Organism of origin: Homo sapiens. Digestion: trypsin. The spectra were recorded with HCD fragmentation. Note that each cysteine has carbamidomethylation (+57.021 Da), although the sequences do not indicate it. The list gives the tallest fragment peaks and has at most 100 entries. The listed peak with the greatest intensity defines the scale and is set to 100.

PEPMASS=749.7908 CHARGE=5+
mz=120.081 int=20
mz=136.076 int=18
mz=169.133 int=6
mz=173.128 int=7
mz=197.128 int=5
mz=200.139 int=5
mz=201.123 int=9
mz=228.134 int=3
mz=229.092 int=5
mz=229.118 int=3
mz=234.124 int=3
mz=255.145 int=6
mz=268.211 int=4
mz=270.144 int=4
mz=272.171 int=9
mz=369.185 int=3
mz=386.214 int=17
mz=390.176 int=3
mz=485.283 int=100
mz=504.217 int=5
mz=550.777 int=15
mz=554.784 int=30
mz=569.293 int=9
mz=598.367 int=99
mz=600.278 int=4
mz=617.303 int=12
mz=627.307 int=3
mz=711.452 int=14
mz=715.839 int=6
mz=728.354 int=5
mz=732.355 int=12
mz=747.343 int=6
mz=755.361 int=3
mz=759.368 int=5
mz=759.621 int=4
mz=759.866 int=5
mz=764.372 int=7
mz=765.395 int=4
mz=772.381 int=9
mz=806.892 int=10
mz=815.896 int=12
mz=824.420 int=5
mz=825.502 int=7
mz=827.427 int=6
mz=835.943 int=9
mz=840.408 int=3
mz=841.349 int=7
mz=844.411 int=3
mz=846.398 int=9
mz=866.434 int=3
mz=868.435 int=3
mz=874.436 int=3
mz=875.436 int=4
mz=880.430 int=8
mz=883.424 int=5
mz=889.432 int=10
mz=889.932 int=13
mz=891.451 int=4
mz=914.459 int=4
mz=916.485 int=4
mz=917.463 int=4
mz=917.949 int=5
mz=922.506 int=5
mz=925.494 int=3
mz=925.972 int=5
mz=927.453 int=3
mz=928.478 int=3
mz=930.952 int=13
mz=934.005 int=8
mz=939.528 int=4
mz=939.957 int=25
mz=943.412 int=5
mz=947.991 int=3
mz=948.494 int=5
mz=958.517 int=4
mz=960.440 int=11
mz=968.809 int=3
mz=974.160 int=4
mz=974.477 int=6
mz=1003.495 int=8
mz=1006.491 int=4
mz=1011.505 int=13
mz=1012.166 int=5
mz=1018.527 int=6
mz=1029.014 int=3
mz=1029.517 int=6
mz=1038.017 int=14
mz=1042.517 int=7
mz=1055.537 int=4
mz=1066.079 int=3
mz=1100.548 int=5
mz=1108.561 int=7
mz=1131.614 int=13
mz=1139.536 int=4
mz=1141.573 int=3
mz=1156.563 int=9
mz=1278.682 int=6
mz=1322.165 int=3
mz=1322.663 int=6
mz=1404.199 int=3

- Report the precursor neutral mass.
  Taking the proton mass 1.00728 off the m/z and then multiplying by 5 gives 3743.918 Da.

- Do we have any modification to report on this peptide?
  None to report.

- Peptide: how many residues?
  A total of 33 residues.

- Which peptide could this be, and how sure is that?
  LSSLGCHLKDFGDLSFTPVPKDDLYNNLIVNPR (prob. 0.99)

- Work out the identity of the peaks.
  120.081 is F immonium | 136.076 is Y immonium | 169.133 is internal-PV-CO | 173.128 is a2 | 197.128 is internal-PV | 200.139 is internal-NL-CO | 201.123 is b2 | 228.134 is internal-NL | 229.092 is internal-NN | 229.118 is internal-DL | 255.145 is y2-NH3 | 270.144 is b3-H2O | 272.171 is y2 | 369.185 is y3-NH3 | 386.214 is y3 | 485.283 is y4 | 569.293 is internal-PKDDL | 598.367 is y5 | 600.278 is b6-H2O | 711.452 is y6 | 715.839 is b13 2+ | 732.355 is internal-PKDDLY | 772.381 is b14 2+ | 806.892 is b15-H2O 2+ | 815.896 is b15 2+ | 825.502 is y7 | 827.427 is y14-NH3 2+ | 835.943 is y14 2+ | 868.435 is b8 | 880.430 is b16-H2O 2+ | 889.432 is b16 2+ | 889.932 is b16 2+ isotope | 922.506 is y8-NH3 | 925.494 is y16-NH3 2+ | 930.952 is b17-H2O 2+ | 934.005 is y16 2+ | 939.528 is y8 | 939.957 is b17 2+ | 1012.166 is b27 3+ | 1029.014 is b19-H2O 2+ | 1029.517 is b19-H2O 2+ isotope | 1038.017 is b19 2+ | 1322.165 is b24 2+ | 1322.663 is b24 2+ isotope